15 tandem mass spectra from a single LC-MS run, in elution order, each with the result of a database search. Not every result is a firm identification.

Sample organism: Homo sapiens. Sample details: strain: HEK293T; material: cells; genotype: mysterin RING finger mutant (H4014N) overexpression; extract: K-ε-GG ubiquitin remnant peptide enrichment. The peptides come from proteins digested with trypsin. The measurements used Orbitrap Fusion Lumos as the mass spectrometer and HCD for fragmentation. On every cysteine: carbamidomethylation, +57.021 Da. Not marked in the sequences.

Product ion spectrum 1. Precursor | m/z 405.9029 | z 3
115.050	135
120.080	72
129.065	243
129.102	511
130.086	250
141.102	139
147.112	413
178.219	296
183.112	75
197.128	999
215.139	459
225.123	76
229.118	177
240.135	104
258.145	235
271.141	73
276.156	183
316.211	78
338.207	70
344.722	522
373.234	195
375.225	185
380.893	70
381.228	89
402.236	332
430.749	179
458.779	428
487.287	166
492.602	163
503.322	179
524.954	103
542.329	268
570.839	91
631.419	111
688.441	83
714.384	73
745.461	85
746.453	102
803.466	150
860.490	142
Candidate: EILDK(gg)KVEK [0.98]
Intensity explained: 40%
Order not fixed by the main ion series: E1-I2
Ions assigned: {"129.102": "y1-H2O", "215.139": "a2", "147.112": "y1", "130.086": "y1-NH3", "258.145": "y2-H2O", "373.234": "y5 2+", "375.225": "y3", "276.156": "y2", "503.322": "y4", "430.749": "y6 2+", "487.287": "y7 2+", "860.490": "y6", "745.461": "y5", "225.123": "b2-H2O", "338.207": "b3-H2O"}

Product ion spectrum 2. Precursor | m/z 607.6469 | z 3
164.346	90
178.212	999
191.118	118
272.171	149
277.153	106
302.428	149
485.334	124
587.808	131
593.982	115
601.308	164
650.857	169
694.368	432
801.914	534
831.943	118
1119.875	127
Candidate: AFSQSVQK(gg)IREEER [0.90]
Intensity explained: 40%
Species: Homo sapiens
Order not fixed by the main ion series: A1-F2, S3-Q4, Q7-R14
Ions assigned: {"801.914": "y12 2+", "694.368": "y10 2+", "650.857": "y9 2+", "601.308": "y8 2+", "191.118": "a2"}

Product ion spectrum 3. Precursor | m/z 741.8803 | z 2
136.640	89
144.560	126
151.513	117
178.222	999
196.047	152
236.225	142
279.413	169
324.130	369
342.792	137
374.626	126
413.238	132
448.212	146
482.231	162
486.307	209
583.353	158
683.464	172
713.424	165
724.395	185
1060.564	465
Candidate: GEHVPGFCLPK(gg)K [0.70] or GEHVPGFCLPKK(gg) [0.20]
The site of the modification is ambiguous.
Species: Homo sapiens
Ions assigned (best match): {"1060.564": "y8", "324.130": "b3", "486.307": "y3"}

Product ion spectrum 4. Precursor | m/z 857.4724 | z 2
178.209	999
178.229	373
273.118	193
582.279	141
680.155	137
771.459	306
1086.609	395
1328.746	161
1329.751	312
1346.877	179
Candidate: SGQIK(gg)SEVPLVDVTK [0.90]
Intensity explained: 33%
Species: Homo sapiens
Order not fixed by the main ion series: S1-Q3, S6-V8, P9-K15
Ions assigned: {"1086.609": "y10", "771.459": "y7", "273.118": "b3", "1328.746": "y11"}

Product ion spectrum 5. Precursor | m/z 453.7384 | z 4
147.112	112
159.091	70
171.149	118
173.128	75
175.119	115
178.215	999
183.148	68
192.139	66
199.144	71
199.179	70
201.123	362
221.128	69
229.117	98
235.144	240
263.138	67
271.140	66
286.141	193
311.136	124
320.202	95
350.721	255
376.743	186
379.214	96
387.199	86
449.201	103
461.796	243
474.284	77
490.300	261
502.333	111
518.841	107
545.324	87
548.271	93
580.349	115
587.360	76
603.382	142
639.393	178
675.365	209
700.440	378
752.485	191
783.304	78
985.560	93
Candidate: EGSMENEIAVLHK(gg)IK [0.85]
Intensity explained: 18%
Species: Homo sapiens
Order not fixed by the main ion series: E1-I8, A9-V10, K13-I14
Ions assigned: {"461.796": "y7 2+", "752.485": "y5", "376.743": "y5 2+", "639.393": "y4", "147.112": "y1", "502.333": "y3", "320.202": "y4 2+"}

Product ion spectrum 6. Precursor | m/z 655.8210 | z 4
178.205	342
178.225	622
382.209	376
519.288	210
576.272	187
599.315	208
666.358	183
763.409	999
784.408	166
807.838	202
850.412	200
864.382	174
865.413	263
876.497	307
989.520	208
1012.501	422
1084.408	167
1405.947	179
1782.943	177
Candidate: QTFPEHCSLCK(gg)EILPFTDRK [0.60]
Ions assigned: {"763.409": "y6", "382.209": "y6 2+", "876.497": "y7", "519.288": "y4", "807.838": "b12-NH3 2+", "666.358": "y5", "864.382": "b13-NH3 2+"}

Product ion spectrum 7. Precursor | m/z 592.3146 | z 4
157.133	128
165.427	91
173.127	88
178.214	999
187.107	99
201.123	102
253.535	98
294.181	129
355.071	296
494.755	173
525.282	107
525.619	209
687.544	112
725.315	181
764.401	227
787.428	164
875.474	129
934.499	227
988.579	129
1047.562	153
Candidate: LAYKQEEQSK(gg)LGIFENLNK [0.30] or LAYK(gg)QEEQSKLGIFENLNK [0.30]
The site of the modification is ambiguous.
Ions assigned (best match): {"764.401": "y6", "934.499": "y8", "1047.562": "y9", "875.474": "b14 2+", "157.133": "a2"}

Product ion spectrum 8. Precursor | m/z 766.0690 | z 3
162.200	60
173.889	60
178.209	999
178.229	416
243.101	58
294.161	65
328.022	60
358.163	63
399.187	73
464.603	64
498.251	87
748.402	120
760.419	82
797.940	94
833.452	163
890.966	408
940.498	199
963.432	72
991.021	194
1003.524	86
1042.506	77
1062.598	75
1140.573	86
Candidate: SDLTVDAVK(gg)LHNELQSGSLR [0.90]
Intensity explained: 43%
Species: Homo sapiens
Order not fixed by the main ion series: S1-L3, K9-L10, N12-E13, L14-R20
Ions assigned: {"890.966": "y15 2+", "940.498": "y16 2+", "991.021": "y17 2+", "833.452": "y14 2+", "748.402": "y12 2+", "797.940": "y13 2+", "498.251": "b5-H2O", "1003.524": "y9", "1140.573": "y10", "760.419": "y7", "399.187": "b4-H2O"}

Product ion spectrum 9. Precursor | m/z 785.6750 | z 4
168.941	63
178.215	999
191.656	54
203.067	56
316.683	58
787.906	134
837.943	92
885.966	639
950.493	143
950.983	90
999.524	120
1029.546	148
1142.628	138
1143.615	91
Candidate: LIRPEYAWIVQPVSGAVYDRPGASPK(gg)R [0.60]
Ions assigned: {"885.966": "y16 2+", "1029.546": "b8", "1142.628": "b9", "787.906": "y14 2+", "999.524": "y18 2+"}

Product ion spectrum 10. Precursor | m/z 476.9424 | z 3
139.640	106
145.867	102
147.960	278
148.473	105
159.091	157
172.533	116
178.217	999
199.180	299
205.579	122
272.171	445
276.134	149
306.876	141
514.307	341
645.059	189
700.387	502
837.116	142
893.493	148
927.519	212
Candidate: LLFQNLWK(gg)PR [0.90]
Intensity explained: 46%
Species: Homo sapiens
Order not fixed by the main ion series: L1-Q4, N5-L6, P9-R10
Ions assigned: {"700.387": "y4", "272.171": "y2", "514.307": "y3", "199.180": "a2", "927.519": "y6", "159.091": "imm. W", "276.134": "int FQ"}

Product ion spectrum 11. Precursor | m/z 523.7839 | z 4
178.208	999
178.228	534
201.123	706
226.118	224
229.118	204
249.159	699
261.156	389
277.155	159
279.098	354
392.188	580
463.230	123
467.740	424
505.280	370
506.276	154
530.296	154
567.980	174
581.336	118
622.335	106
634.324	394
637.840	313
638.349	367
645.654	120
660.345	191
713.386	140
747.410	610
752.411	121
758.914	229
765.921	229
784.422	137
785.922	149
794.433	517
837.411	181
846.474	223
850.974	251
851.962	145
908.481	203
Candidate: LYDLAK(gg)NADKVLELMNK [0.90] or LYDLAKNADK(gg)VLELMNK [0.10]
The site of the modification is ambiguous.
Intensity explained: 61%
Species: Homo sapiens
Order not fixed by the main ion series: L4-A5, N7-K10, N16-K17
Ions assigned (best match): {"201.123": "int DL-CO", "249.159": "a2", "747.410": "y6", "392.188": "b3", "794.433": "b13 2+", "634.324": "y5", "261.156": "y2", "505.280": "y4", "279.098": "int YD", "637.840": "y11 2+", "850.974": "b14 2+", "758.914": "y12 2+", "846.474": "y7", "229.118": "int DL", "908.481": "y15 2+", "660.345": "y16 3+", "277.155": "b2", "506.276": "y12 3+", "785.922": "b13-NH3 2+"}

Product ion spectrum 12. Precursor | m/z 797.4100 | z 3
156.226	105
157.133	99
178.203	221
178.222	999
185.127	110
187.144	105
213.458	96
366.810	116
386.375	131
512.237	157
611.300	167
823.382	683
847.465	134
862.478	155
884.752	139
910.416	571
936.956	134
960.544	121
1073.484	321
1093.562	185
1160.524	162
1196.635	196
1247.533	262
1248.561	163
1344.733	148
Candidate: IAFK(gg)LLELTSSYSPDVSDYK [0.90]
Intensity explained: 45%
Species: Homo sapiens
Order not fixed by the main ion series: I1-A2, F3-T9, P14-D15, S17-K20
Ions assigned: {"823.382": "y7", "910.416": "y8", "1073.484": "y9", "1247.533": "y11", "611.300": "y5", "1160.524": "y10", "512.237": "y4", "185.127": "b2", "157.133": "a2"}

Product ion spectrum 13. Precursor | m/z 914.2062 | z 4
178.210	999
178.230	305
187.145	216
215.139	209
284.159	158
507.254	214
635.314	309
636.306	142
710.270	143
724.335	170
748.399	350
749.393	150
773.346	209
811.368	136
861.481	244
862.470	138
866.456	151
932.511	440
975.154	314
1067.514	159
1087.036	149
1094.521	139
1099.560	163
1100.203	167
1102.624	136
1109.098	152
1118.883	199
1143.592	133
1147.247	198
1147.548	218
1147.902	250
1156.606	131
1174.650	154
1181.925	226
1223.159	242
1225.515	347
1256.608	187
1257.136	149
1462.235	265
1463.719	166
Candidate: ITSGPFEPDLYKSEMEVQDAELK(gg)ALLQSSASR [0.60]
Ions assigned: {"932.511": "y9", "748.399": "y7", "635.314": "y6", "861.481": "y8", "187.145": "a2", "507.254": "y5", "215.139": "b2", "1147.247": "y30 3+", "284.159": "b3-H2O", "1174.650": "y10"}

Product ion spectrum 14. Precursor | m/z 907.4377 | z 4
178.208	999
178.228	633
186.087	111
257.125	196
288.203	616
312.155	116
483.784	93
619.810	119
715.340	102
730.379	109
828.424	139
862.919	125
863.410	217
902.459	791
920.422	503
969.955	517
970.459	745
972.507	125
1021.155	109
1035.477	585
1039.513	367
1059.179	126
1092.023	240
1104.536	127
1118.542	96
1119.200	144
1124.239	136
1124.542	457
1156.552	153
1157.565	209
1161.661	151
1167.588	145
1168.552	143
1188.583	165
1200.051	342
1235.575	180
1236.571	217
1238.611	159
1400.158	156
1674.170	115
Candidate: AANPVDFLSK(gg)ASEIMVDDEELAQHPATTEDIR [0.99]
Intensity explained: 58%
Species: Homo sapiens
Order not fixed by the main ion series: A1-N3, P4-F7, S9-K10, D17-L21, P25-D30, I31-R32
Ions assigned: {"902.459": "y8", "970.459": "y17 2+ isotope", "288.203": "y2", "1035.477": "y18 2+", "969.955": "y17 2+", "920.422": "y16 2+", "1039.513": "y9", "1200.051": "y21 2+", "1092.023": "y19 2+", "257.125": "b3", "1235.575": "y22 2+", "1238.611": "y11", "1400.158": "y24 2+", "1156.552": "y20 2+", "1167.588": "y10", "828.424": "b8", "619.810": "y11 2+", "312.155": "int PVD", "186.087": "int AN", "715.340": "b7"}

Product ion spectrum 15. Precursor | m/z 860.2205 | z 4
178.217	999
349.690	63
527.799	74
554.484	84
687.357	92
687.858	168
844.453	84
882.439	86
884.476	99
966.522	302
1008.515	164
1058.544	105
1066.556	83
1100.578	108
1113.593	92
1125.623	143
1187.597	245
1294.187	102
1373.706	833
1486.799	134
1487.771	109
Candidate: AK(gg)ELAVSALGAIATAAQASLLPYFPAIMEHLR [0.90]
Intensity explained: 45%
Species: Homo sapiens
Order not fixed by the main ion series: A1-A8, L9-G10, A13-L20, P22-Y23, P25-R32
Ions assigned: {"1373.706": "y11", "966.522": "y8", "1125.623": "b11", "1486.799": "y12", "1100.578": "y20 2+", "884.476": "b8", "687.357": "y11 2+", "1113.593": "y9", "527.799": "b10 2+"}